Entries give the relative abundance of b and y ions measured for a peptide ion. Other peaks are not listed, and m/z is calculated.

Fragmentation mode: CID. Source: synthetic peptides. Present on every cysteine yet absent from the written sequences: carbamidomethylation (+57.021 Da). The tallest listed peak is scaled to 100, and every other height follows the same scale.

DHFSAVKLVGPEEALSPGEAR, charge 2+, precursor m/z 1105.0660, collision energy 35
• 375.1987 1 [y3]
• 400.1616 4 [b3]
• 432.2201 1 [y4]
• 487.1936 2 [b4]
• 529.2729 9 [y5]
• 558.2307 7 [b5]
• 576.3140 1 [b11 2+]
• 578.2856 1 [y11 2+]
• 606.7964 1 [y12 2+]
• 616.3049 7 [y6]
• 656.3306 1 [y13 2+]
• 657.2991 23 [b6]
• 705.3566 1 [b13 2+]
• 712.8726 1 [y14 2+]
• 729.3890 2 [y7]
• 776.9201 2 [y15 2+]
• 785.3940 6 [b7]
• 797.4172 1 [b15 2+]
• 800.4261 9 [y8]
• 826.4543 1 [y16 2+]
• 889.4596 1 [b17 2+]
• 898.4781 13 [b8]
• 905.4889 3 [y18 2+]
• 929.4687 6 [y9]
• 979.0231 15 [y19 2+]
• 982.4916 1 [b19 2+]
• 997.5466 46 [b9]
• 1018.0102 2 [b20 2+]
• 1047.5526 50 [y20 2+]
• 1054.5680 17 [b10]
• 1058.5112 2 [y10]
• 1151.6207 1 [b11]
• 1155.5641 30 [y11]
• 1212.5854 100 [y12]
• 1280.6633 2 [b12]
• 1311.6539 43 [y13]
• 1409.7059 3 [b13]
• 1424.7380 35 [y14]
• 1480.7430 2 [b14]
• 1552.8330 22 [y15]
• 1593.8271 5 [b15]
• 1651.9014 6 [y16]
• 1680.8591 7 [b16]
• 1722.9385 2 [y17]
• 1777.9119 1 [b17]
• 1809.9705 3 [y18]
• 1834.9333 1 [b18]
• 1957.0389 1 [y19]
• 1963.9760 3 [b19]

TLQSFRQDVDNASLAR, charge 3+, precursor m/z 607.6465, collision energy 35
• 175.1190 1 [y1]
• 180.1237 1 [y3 2+]
• 215.1390 9 [b2]
• 246.1561 2 [y2]
• 259.1583 1 [y5 2+]
• 316.1797 1 [y6 2+]
• 343.1976 4 [b3]
• 359.2401 5 [y3]
• 367.2032 1 [b6 2+]
• 373.6932 1 [y7 2+]
• 423.2274 1 [y8 2+]
• 430.2296 2 [b4]
• 431.2325 3 [b7 2+]
• 446.2722 28 [y4]
• 480.7409 1 [y9 2+]
• 488.7460 7 [b8 2+]
• 517.3093 10 [y5]
• 538.2802 24 [b9 2+]
• 544.7702 2 [y10 2+]
• 577.2980 2 [b5]
• 595.7936 11 [b10 2+]
• 622.8207 7 [y11 2+]
• 631.3522 13 [y6]
• 652.8151 5 [b11 2+]
• 688.3337 19 [b12 2+]
• 696.3549 9 [y12 2+]
• 731.8497 7 [b13 2+]
• 733.3992 3 [b6]
• 739.8710 40 [y13 2+]
• 746.3792 30 [y7]
• 788.3917 3 [b14 2+]
• 803.9003 100 [y14 2+]
• 823.9103 2 [b15 2+]
• 845.4476 4 [y8]
• 860.4423 1 [y15 2+]
• 861.4577 2 [b7]
• 960.4745 1 [y9]
• 976.4847 4 [b8]
• 1075.5531 2 [b9]
• 1088.5331 1 [y10]
• 1190.5801 1 [b10]
• 1304.6229 1 [b11]

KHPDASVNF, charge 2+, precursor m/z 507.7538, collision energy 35
• 166.0863 8 [y1]
• 266.1612 29 [b2]
• 275.1426 1 [b5 2+]
• 280.1292 30 [y2]
• 363.2139 4 [b3]
• 368.1928 3 [b7 2+]
• 379.1976 6 [y3]
• 425.2143 100 [b8 2+]
• 443.7063 2 [y8 2+]
• 466.2296 9 [y4]
• 478.2408 12 [b4]
• 537.2667 7 [y5]
• 549.2780 15 [b5]
• 636.3100 7 [b6]
• 652.2937 2 [y6]
• 735.3784 58 [b7]
• 749.3464 70 [y7]
• 849.4213 20 [b8]
• 886.4053 3 [y8]

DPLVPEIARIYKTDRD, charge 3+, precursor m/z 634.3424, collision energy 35
• 203.0901 1 [y3 2+]
• 213.0870 1 [b2]
• 290.1459 1 [y2]
• 317.6614 1 [y5 2+]
• 326.1711 18 [b3]
• 399.1931 1 [y6 2+]
• 405.1729 1 [y3]
• 425.2395 13 [b4]
• 496.2822 1 [b9 2+]
• 506.2205 3 [y4]
• 522.2922 1 [b5]
• 533.7856 3 [y8 2+]
• 552.8242 3 [b10 2+]
• 569.3042 4 [y9 2+]
• 625.8462 25 [y10 2+]
• 651.3348 2 [b6]
• 690.3675 2 [y11 2+]
• 698.4034 1 [b12 2+]
• 738.8939 100 [y12 2+]
• 748.9272 1 [b13 2+]
• 764.4189 1 [b7]
• 788.4281 24 [y13 2+]
• 797.3788 3 [y6]
• 806.4407 1 [b14 2+]
• 835.4560 5 [b8]
• 844.9702 13 [y14 2+]
• 884.4912 5 [b15 2+]
• 893.4965 2 [y15 2+]
• 910.4629 1 [y7]
• 991.5571 1 [b9]
• 1066.5640 1 [y8]
• 1104.6411 1 [b10]
• 1137.6011 1 [y9]
• 1250.6852 1 [y10]
• 1267.7045 1 [b11]

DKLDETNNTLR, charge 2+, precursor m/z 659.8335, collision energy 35
• 244.1292 10 [b2]
• 288.2030 3 [y2]
• 301.1450 1 [b5 2+]
• 309.1719 1 [y5 2+]
• 357.2133 18 [b3]
• 389.2507 6 [y3]
• 424.2170 1 [y7 2+]
• 465.7118 1 [b8 2+]
• 472.2402 21 [b4]
• 503.2936 7 [y4]
• 516.2357 1 [b9 2+]
• 538.2725 2 [y9 2+]
• 601.2828 9 [b5]
• 602.3200 61 [y10 2+]
• 617.3365 16 [y5]
• 702.3304 4 [b6]
• 718.3842 44 [y6]
• 816.3734 2 [b7]
• 847.4268 49 [y7]
• 930.4163 2 [b8]
• 962.4537 100 [y8]
• 1031.4640 2 [b9]
• 1075.5378 79 [y9]
• 1144.5481 5 [b10]
• 1203.6328 1 [y10]

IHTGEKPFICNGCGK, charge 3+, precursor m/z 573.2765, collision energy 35
• 176.6026 1 [b3 2+]
• 204.1343 1 [y2]
• 205.1133 1 [b4 2+]
• 211.0968 1 [y4 2+]
• 251.1503 29 [b2]
• 268.1183 1 [y5 2+]
• 269.6346 1 [b5 2+]
• 333.6821 1 [b6 2+]
• 348.1336 1 [y6 2+]
• 352.1979 3 [b3]
• 364.1649 1 [y3]
• 382.2085 1 [b7 2+]
• 404.6757 1 [y7 2+]
• 409.2194 1 [b4]
• 421.1864 1 [y4]
• 455.7427 1 [b8 2+]
• 478.2099 1 [y8 2+]
• 526.7363 5 [y9 2+]
• 535.2293 4 [y5]
• 538.2620 8 [b5]
• 590.7837 3 [y10 2+]
• 592.3000 1 [b10 2+]
• 649.3215 2 [b11 2+]
• 655.3050 2 [y11 2+]
• 666.3569 1 [b6]
• 683.8157 27 [y12 2+]
• 695.2599 7 [y6]
• 734.3396 100 [y13 2+]
• 757.8476 16 [b13 2+]
• 763.4097 1 [b7]
• 808.3440 4 [y7]
• 910.4781 2 [b8]
• 955.4124 1 [y8]
• 1023.5622 1 [b9]
• 1052.4652 7 [y9]
• 1180.5602 1 [y10]
• 1183.5929 1 [b10]

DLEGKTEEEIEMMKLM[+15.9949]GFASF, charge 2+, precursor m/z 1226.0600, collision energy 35
• 358.1609 1 [b3]
• 415.1823 3 [b4]
• 471.2238 2 [y4]
• 528.2453 4 [y5]
• 543.2773 10 [b5]
• 637.2933 2 [b11 2+]
• 644.3250 11 [b6]
• 654.2953 3 [y11 2+]
• 675.2807 11 [y6]
• 768.3339 3 [b13 2+]
• 773.3676 14 [b7]
• 775.3586 4 [y13 2+]
• 788.3647 21 [y7]
• 832.3813 2 [b14 2+]
• 888.9233 6 [b15 2+]
• 902.4102 26 [b8]
• 904.4012 4 [y15 2+]
• 916.4597 73 [y8]
• 962.4410 15 [b16 2+]
• 990.9518 6 [b17 2+]
• 1018.9725 12 [y17 2+]
• 1031.4528 25 [b9]
• 1047.4833 100 [y18 2+]
• 1047.5002 100 [y9]
• 1064.4860 14 [b18 2+]
• 1100.0045 25 [b19 2+]
• 1112.0045 26 [y19 2+]
• 1143.5205 33 [b20 2+]
• 1144.5369 54 [b10]
• 1168.5466 85 [y20 2+]
• 1178.5406 69 [y10]
• 1273.5795 44 [b11]
• 1307.5833 62 [y11]
• 1404.6199 34 [b12]
• 1420.6674 38 [y12]
• 1535.6604 60 [b13]
• 1549.7100 25 [y13]
• 1663.7554 25 [b14]
• 1678.7526 20 [y14]
• 1776.8394 23 [b15]
• 1807.7952 11 [y15]
• 1908.8428 22 [y16]
• 1923.8748 9 [b16]
• 1980.8962 2 [b17]

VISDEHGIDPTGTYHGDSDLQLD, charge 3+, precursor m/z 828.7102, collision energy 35
• 247.1288 2 [y2]
• 300.1918 1 [b3]
• 341.1638 1 [b6 2+]
• 375.1874 1 [y3]
• 415.2187 1 [b4]
• 426.2165 1 [b8 2+]
• 483.7300 1 [b9 2+]
• 488.2715 1 [y4]
• 500.2225 1 [y9 2+]
• 532.2563 1 [b10 2+]
• 544.2613 1 [b5]
• 581.7542 1 [y10 2+]
• 582.7802 1 [b11 2+]
• 603.2985 1 [y5]
• 632.2780 1 [y11 2+]
• 660.7888 1 [y12 2+]
• 661.8148 1 [b13 2+]
• 681.3203 1 [b6]
• 690.3304 1 [y6]
• 738.3417 1 [b7]
• 743.3464 1 [b14 2+]
• 759.8390 1 [y14 2+]
• 805.3574 1 [y7]
• 817.3525 1 [y15 2+]
• 840.3867 1 [b16 2+]
• 851.4258 1 [b8]
• 873.8945 1 [y16 2+]
• 897.9001 2 [b17 2+]
• 902.4052 1 [y17 2+]
• 941.4161 2 [b18 2+]
• 966.4527 2 [b9]
• 970.9347 1 [y18 2+]
• 998.9296 8 [b19 2+]
• 999.4378 8 [y9]
• 1035.4559 1 [y19 2+]
• 1055.4717 15 [b20 2+]
• 1063.5055 1 [b10]
• 1092.9695 1 [y20 2+]
• 1119.5009 100 [b21 2+]
• 1136.4855 4 [y21 2+]
• 1162.5011 1 [y10]
• 1164.5531 1 [b11]
• 1176.0430 3 [b22 2+]
• 1221.5746 1 [b12]
• 1263.5488 1 [y11]
• 1320.5702 1 [y12]
• 1421.6179 1 [y13]
• 1518.6707 1 [y14]
• 1622.7445 1 [b15]
• 1633.6976 1 [y15]

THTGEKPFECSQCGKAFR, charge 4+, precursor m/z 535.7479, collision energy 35
• 175.1190 1 [y1]
• 197.1159 1 [y3 2+]
• 199.0951 1 [b4 2+]
• 239.1139 14 [b2]
• 251.1293 1 [b7 3+]
• 261.1634 1 [y4 2+]
• 289.6741 1 [y5 2+]
• 300.1521 1 [b8 3+]
• 318.4922 1 [y8 3+]
• 322.1874 4 [y2]
• 340.1616 2 [b3]
• 343.1663 1 [b9 3+]
• 369.6894 2 [y6 2+]
• 371.8358 1 [y9 3+]
• 393.2245 4 [y3]
• 396.5099 1 [b10 3+]
• 397.1830 1 [b4]
• 425.5205 1 [b11 3+]
• 433.7187 1 [y7 2+]
• 449.7245 1 [b8 2+]
• 463.8728 1 [y11 3+]
• 468.2067 2 [b12 3+]
• 477.2347 3 [y8 2+]
• 496.2237 19 [y12 3+]
• 514.2458 11 [b9 2+]
• 521.3195 6 [y4]
• 521.5503 6 [b13 3+]
• 538.9221 3 [y13 3+]
• 557.2501 6 [y9 2+]
• 578.3409 3 [y5]
• 583.2557 1 [b15 3+]
• 594.2611 2 [b10 2+]
• 600.9434 39 [y15 3+]
• 621.7714 4 [y10 2+]
• 634.6259 100 [y16 3+]
• 637.7772 4 [b11 2+]
• 654.3206 2 [b6]
• 655.9576 1 [b17 3+]
• 680.3123 2 [y17 3+]
• 695.3055 6 [y11 2+]
• 738.3716 4 [y6]
• 743.8319 21 [y12 2+]
• 751.3734 1 [b7]
• 781.8218 1 [b13 2+]
• 807.8794 3 [y13 2+]
• 810.3325 1 [b14 2+]
• 866.4301 1 [y7]
• 898.4418 1 [b8]
• 900.9114 1 [y15 2+]
• 951.4353 1 [y16 2+]
• 953.4622 1 [y8]
• 1113.4928 1 [y9]
• 1242.5354 1 [y10]
• 1274.5470 1 [b11]
• 1389.6038 1 [y11]
• 1402.6056 1 [b12]

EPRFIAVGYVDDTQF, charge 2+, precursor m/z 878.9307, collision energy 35
• 294.1448 5 [y2]
• 383.2037 2 [b3]
• 395.1925 7 [y3]
• 407.2345 1 [b7 2+]
• 510.2195 4 [y4]
• 517.2769 1 [b9 2+]
• 530.2722 1 [b4]
• 624.3246 3 [b11 2+]
• 625.2464 49 [y5]
• 643.3562 17 [b5]
• 681.8381 1 [b12 2+]
• 714.3933 30 [b6]
• 724.3148 39 [y6]
• 732.3619 9 [b13 2+]
• 765.8830 2 [y13 2+]
• 796.3912 70 [b14 2+]
• 813.4617 47 [b7]
• 814.4094 18 [y14 2+]
• 870.4832 10 [b8]
• 887.3781 3 [y7]
• 944.3996 72 [y8]
• 1033.5465 21 [b9]
• 1043.4680 37 [y9]
• 1114.5051 100 [y10]
• 1132.6150 22 [b10]
• 1227.5892 3 [y11]
• 1247.6418 8 [b11]
• 1362.6688 8 [b12]
• 1374.6576 3 [y12]
• 1463.7166 8 [b13]
• 1530.7587 1 [y13]
• 1591.7751 1 [b14]

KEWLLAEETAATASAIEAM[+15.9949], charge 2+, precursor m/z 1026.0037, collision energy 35
• 366.1329 11 [y3]
• 444.2242 8 [b3]
• 479.2170 22 [y4]
• 550.2542 10 [y5]
• 557.3082 13 [b4]
• 586.3033 4 [b10 2+]
• 637.2861 29 [y6]
• 670.3923 31 [b5]
• 672.3457 2 [b12 2+]
• 707.8643 2 [b13 2+]
• 708.3232 29 [y7]
• 741.4294 43 [b6]
• 751.3803 4 [b14 2+]
• 786.8989 12 [b15 2+]
• 809.3710 54 [y8]
• 843.4409 17 [b16 2+]
• 870.4720 47 [b7]
• 880.4081 56 [y9]
• 907.9622 28 [b17 2+]
• 943.4807 54 [b18 2+]
• 951.4452 29 [y10]
• 999.5146 47 [b8]
• 1052.4928 16 [y11]
• 1100.5623 38 [b9]
• 1171.5994 93 [b10]
• 1181.5354 20 [y12]
• 1242.6365 100 [b11]
• 1310.5780 27 [y13]
• 1343.6842 55 [b12]
• 1381.6151 28 [y14]
• 1414.7213 61 [b13]
• 1494.6992 11 [y15]
• 1501.7533 23 [b14]
• 1572.7904 28 [b15]
• 1607.7833 5 [y16]
• 1685.8745 72 [b16]
• 1793.8625 2 [y17]
• 1814.9171 25 [b17]
• 1885.9542 5 [b18]